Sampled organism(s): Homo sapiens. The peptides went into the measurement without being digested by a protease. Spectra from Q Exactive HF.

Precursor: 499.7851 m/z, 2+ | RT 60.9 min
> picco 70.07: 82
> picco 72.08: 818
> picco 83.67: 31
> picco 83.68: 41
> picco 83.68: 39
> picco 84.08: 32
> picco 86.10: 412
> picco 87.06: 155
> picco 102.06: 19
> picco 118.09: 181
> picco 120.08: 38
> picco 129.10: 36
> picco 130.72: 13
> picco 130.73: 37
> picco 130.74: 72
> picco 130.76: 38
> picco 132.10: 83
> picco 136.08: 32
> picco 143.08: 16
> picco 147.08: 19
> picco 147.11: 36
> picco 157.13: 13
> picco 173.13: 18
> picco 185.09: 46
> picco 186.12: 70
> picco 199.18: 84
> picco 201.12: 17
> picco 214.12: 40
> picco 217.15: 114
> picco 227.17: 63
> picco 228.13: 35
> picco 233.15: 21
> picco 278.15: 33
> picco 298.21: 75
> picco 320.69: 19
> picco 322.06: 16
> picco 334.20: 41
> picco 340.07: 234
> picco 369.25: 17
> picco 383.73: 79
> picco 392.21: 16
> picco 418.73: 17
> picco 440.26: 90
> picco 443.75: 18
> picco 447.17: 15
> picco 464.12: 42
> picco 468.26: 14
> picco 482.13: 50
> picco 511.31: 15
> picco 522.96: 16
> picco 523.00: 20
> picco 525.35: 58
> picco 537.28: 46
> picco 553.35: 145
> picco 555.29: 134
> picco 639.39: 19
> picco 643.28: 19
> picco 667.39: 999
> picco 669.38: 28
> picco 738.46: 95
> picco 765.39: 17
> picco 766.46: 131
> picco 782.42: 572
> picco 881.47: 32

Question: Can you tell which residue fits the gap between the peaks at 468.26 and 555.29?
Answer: The residue matching the gap of 87.03 is serine (S), residue mass 87.03.

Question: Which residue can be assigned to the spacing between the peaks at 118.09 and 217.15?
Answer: For a gap of 99.06, the match is valine (V), with residue mass 99.07.

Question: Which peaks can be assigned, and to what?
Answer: {"118.09": "y1", "217.15": "y2", "468.26": "b4", "555.29": "b5", "278.15": "b5++", "782.42": "b7", "537.28": "b5-H2O", "765.39": "b7-NH3", "185.09": "a2", "440.26": "a4", "173.13": "int. SI-CO", "186.12": "int. NV-CO", "201.12": "int. SI", "214.12": "int. NV", "228.13": "int. IN", "553.35": "int. PRVSI", "667.39": "int. PRVSIN", "70.07": "immonium P", "72.08": "immonium V", "86.10": "immonium L/I", "87.06": "immonium N"}

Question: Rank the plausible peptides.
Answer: DPRVSINVV (confidence 0.95)